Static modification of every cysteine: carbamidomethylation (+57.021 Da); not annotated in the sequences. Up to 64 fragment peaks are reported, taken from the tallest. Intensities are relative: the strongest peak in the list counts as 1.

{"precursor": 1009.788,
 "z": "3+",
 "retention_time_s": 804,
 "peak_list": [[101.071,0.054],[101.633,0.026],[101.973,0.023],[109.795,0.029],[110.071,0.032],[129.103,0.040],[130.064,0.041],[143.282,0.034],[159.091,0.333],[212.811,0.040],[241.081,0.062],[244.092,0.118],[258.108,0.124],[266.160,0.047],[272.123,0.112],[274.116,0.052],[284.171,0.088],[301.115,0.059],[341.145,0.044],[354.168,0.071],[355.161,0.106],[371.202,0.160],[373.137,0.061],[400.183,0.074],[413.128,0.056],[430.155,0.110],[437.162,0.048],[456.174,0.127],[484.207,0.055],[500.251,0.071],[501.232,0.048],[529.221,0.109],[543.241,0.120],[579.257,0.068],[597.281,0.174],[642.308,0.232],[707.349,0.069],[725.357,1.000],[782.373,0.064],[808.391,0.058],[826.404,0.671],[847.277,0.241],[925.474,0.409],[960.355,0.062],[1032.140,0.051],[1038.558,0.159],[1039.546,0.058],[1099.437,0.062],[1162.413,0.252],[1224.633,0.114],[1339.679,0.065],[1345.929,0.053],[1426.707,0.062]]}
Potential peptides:
1. VGDQELPDQDEM[Oxidation]DLSDWLVTPQESHK (very high)
Modifications: oxidation on M12; Formula: C128H195N33O50S; Theoretical neutral mass: 3026.3451 Da; Share of listed intensity explained: 73%; Cleavages seen: 14 of 25; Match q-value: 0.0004; Residues whose order the peaks leave open: V1-D3, P7-L14, P21-Q22, H25-K26
Explained peaks: [(101.07, "immonium Q"), (110.07, "immonium H"), (129.10, "a_2"), (159.09, "immonium W"), (244.09, "int(DQ)"), (258.11, "int(QE)"), (266.16, "y_2-18"), (272.12, "b_3"), (284.17, "y_2"), (301.12, "int(GDQ)"), (341.15, "int(PDQ)"), (355.16, "int(PQE)"), (371.20, "y_3"), (373.14, "int(DQE)"), (400.18, "b_4"), (430.16, "int(GDQE)"), (456.17, "int(PDQD)"), (500.25, "y_4"), (501.23, "a_5"), (529.22, "b_5"), (642.31, "b_6"), (707.35, "y_6-18"), (725.36, "y_6"), (808.39, "y_7-18"), (826.40, "y_7"), (925.47, "y_8"), (1038.56, "y_9"), (1224.63, "y_10"), (1339.68, "y_11"), (1426.71, "y_12")]

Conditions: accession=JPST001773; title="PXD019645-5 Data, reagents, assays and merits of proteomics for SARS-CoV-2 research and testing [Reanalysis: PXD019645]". Protease: trypsin. Analysis was carried out on Orbitrap Fusion Lumos.